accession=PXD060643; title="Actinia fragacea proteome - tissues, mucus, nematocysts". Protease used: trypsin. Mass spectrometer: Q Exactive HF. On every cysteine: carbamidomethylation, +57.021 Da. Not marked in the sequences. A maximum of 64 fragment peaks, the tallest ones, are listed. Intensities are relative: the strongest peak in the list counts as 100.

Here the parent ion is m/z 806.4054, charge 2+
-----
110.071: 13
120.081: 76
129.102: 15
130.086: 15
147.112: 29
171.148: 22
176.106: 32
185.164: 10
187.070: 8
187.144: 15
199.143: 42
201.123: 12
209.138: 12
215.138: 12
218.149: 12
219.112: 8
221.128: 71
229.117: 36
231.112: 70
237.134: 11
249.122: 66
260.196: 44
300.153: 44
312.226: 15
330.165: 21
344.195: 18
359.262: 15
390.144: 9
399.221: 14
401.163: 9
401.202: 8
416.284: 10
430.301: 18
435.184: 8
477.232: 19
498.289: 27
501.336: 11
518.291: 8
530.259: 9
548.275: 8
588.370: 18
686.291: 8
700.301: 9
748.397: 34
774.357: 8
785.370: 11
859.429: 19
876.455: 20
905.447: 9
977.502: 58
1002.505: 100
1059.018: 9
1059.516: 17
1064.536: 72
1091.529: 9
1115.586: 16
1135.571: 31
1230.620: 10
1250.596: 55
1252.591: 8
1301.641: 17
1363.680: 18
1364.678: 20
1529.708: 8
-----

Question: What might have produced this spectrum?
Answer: {"FTLDASTQCSAAVLK": "99%"}

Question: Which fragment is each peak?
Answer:
mz,ion
147.11,y1
260.20,y2
359.26,y3
430.30,y4
501.34,y5
588.37,y6
748.40,y7
876.46,y8
977.50,y9
1064.54,y10
1135.57,y11
1250.60,y12
1363.68,y13
249.12,b2
477.23,b4
129.10,y1-H2O
130.09,y1-NH3
859.43,y8-NH3
231.11,b2-H2O
344.20,b3-H2O
530.26,b5-H2O
221.13,a2
187.07,internal DA
187.14,internal TL-CO
201.12,internal LD-CO
215.14,internal TL
229.12,internal LD
300.15,internal LDA
330.17,internal TLD
390.14,internal TQC
401.20,internal TLDA
120.08,immonium F
1364.68,y13 isotope

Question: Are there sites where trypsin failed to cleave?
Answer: Missed cleavages: none.

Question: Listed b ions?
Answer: b2 and b4.

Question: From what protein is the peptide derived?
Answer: Uncharacterized protein LOC116286609 (LOC116286609, A0A6P8H8E7, Actinia tenebrosa), residues 489 to 503 (shared; other genes: 1).

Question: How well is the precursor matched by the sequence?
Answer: Using the theoretical m/z of 806.4060, one obtains an error of -0.7 ppm.